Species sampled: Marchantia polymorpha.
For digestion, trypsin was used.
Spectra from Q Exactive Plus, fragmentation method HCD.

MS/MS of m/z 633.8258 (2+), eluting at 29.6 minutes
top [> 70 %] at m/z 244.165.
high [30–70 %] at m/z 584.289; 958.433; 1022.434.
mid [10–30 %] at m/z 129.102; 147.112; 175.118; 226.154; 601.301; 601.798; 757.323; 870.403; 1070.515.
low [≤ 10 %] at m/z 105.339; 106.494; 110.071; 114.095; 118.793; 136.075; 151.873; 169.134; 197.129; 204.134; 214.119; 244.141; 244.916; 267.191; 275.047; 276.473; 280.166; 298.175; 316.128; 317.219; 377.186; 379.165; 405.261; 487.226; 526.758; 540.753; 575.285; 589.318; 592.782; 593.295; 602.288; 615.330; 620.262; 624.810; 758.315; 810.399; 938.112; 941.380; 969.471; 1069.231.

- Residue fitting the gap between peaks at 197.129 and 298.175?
  The difference is 101.046, which corresponds to threonine (T), residue mass 101.048.

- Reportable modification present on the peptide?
  No, none.

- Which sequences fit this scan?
  1. VPTVLHNESDR (99%)

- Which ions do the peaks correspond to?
  584.289,y10++
757.323,y6+
870.403,y7+
175.118,y1+
1070.515,y9+
280.166,b3-H2O+
197.129,b2+
169.134,a2+
620.262,y5+
969.471,y8+
110.071,H immonium
298.175,b3+
379.165,y6++
575.285,y10-H2O++
526.758,y9-H2O++

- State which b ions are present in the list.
  b2 and b3.

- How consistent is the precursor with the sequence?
  Theoretical m/z 633.8255; mass error +0.5 ppm.

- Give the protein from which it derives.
  phosphoglycerate mutase (2,3-diphosphoglycerate-dependent) (AXG93_4170s1030, A0A176VMV5), residues 166 to 176.

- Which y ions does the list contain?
  y1, y5, y6, y7, y8, y9 and y10.